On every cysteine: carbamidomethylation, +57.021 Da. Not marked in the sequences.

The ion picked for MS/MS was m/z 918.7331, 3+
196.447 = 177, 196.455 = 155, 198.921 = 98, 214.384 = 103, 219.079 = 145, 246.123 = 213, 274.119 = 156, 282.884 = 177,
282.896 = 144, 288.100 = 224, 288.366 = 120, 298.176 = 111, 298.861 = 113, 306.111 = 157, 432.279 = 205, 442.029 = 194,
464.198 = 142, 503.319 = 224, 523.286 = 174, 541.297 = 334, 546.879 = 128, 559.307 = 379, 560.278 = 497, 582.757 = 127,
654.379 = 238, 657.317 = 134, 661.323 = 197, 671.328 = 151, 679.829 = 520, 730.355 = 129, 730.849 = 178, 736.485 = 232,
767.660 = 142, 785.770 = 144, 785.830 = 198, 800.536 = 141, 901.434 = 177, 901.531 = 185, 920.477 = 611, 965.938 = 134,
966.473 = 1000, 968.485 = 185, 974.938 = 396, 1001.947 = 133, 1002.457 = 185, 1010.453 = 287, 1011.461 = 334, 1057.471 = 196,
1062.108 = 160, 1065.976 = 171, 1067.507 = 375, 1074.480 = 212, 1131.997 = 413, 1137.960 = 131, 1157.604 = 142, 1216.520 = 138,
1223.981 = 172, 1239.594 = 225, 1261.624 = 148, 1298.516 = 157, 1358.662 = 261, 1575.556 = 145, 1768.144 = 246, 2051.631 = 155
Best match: MSSWDQADSSAETPGHTPAHTPSNSR (confidence 0.99)
Monoisotopic mass: 2753.1736 Da; Backbone bonds with an ion: 12 of 25; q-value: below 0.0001; From protein: Splicing factor 3B subunit 1 (SF3B1, A0A671YK81); Location: 217-242; Species: Sparus aurata; Precursor neutral mass: 2753.177 Da
Fragment annotation:
y5 560.278
y6 661.323
y9 966.473
y10 1067.507
y13 1358.662
y13²⁺ 679.829
y14²⁺ 730.355
y19²⁺ 974.938
y20²⁺ 1010.453
y21²⁺ 1074.480
y22²⁺ 1131.997
b2 219.079
b3 306.111
y19-H2O²⁺ 965.938
y20-NH3²⁺ 1001.947
y21-NH3²⁺ 1065.976
y23-NH3²⁺ 1216.520
b3-H2O 288.100
b22-NH3²⁺ 1137.960
int(SW-CO) 246.123
int(SW) 274.119
y20-NH3²⁺+i 1002.457

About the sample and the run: organism=Sparus aurata. Experimental condition: material: skin mucus; treatment: hypoxia. Enzyme used for proteolysis: trypsin. Acquired on Q Exactive.